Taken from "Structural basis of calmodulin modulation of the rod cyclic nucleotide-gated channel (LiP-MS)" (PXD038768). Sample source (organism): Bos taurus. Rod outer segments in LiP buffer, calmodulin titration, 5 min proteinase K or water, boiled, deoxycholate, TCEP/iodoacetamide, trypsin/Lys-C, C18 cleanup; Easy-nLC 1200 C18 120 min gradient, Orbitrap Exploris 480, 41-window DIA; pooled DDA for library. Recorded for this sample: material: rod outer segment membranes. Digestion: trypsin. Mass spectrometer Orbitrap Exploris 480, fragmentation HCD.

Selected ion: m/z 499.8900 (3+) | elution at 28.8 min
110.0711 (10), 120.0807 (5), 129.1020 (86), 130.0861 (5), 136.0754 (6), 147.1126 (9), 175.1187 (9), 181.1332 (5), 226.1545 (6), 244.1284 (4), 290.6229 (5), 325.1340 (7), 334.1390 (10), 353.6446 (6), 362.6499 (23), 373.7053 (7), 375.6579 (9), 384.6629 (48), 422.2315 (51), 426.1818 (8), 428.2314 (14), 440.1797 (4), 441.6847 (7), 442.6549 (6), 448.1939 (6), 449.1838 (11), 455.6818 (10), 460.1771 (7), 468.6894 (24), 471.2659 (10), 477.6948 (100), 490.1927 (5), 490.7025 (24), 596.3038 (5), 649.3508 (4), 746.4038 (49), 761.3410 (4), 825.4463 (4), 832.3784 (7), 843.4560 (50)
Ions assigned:
490.7025 → b8 2+
110.0711 → immonium H
175.1187 → y1
426.1818 → b7 2+
325.1340 → b5-NH3 2+
832.3784 → y7
761.3410 → y6
Call: NIDEH[Carbamidomethyl]ANEDVER (25%); or [Carbamidomethyl]-NIDEHANEDVER (10%)
Localization is not certain.
Neutral mass: 1496.648 Da